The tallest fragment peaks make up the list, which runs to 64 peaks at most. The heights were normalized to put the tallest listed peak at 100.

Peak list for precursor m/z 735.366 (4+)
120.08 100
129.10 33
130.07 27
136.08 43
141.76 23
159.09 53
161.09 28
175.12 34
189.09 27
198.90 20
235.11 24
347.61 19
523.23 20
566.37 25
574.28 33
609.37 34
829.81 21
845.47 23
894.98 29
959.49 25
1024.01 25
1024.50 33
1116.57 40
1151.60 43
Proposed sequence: TSDFWAALEEASRLPVKEVMDTWTR
Estimated probability: 90%
Modified residues: none
Molecular formula: C131H200N34O41S
Matched intensity: 51%
Cleavages seen: 6 of 24
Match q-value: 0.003
Organism: Homo sapiens
Explained peaks:
immonium F	120.08
immonium W	159.09
a2	161.09
y1	175.12
b2	189.09
y9-H2O(2+)	574.28
y15(2+)	894.98
y16(2+)	959.49
y17(2+)	1024.01
y20(2+)	1151.60

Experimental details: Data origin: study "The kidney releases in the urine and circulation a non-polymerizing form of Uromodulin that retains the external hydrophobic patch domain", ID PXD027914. organism=Homo sapiens. The sample: material: urine; method: Orbitrap Exploris 480, FAIMS 3 compensation voltages, 180 min gradient. Protease: trypsin. Fragmented by HCD.